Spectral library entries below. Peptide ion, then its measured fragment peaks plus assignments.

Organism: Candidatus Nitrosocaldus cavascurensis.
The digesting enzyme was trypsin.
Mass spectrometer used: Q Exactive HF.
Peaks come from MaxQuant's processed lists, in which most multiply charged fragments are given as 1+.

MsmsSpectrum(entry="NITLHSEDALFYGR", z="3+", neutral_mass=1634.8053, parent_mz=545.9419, data=[(120.081,50,"F immonium"),(136.076,7,"Y immonium"),(141.102,7),(147.113,4),(155.118,13),(173.129,20),(175.119,17,"y1"),(183.113,12),(187.144,10),(200.139,77,"a2"),(201.124,7),(225.098,6,"int(HS)"),(228.134,11,"b2"),(232.140,12,"y2"),(233.165,4),(251.150,7,"int(LH)"),(283.144,5),(316.150,5),(331.177,6),(339.204,4),(352.198,14,"int(TLH)"),(378.177,5,"y3-NH3"),(395.204,49,"y3"),(432.255,8),(446.244,11),(448.219,6),(469.168,6,"int(HSED)"),(519.291,4),(540.205,5),(542.272,100,"y4"),(618.320,21),(630.325,6),(648.334,6),(655.357,22,"y5"),(666.348,4),(678.430,7),(683.298,6),(689.357,8),(726.393,17,"y6"),(754.338,6),(765.414,4),(776.390,21),(785.436,17),(841.421,14,"y7"),(851.391,4),(875.457,5),(876.375,7),(892.527,11),(910.426,10,"b8"),(917.471,4),(922.426,8),(947.413,6),(964.438,6,"b9-NH3"),(970.461,15,"y8"),(981.463,18,"b9"),(1047.556,5),(1057.494,54,"y9"),(1091.582,76),(1094.550,4,"b10"),(1176.543,29,"y10-H2O"),(1194.554,72,"y10"),(1390.678,6,"y12-H2O"),(1408.687,21,"y12"),(1513.746,5)])
P(correct): 99%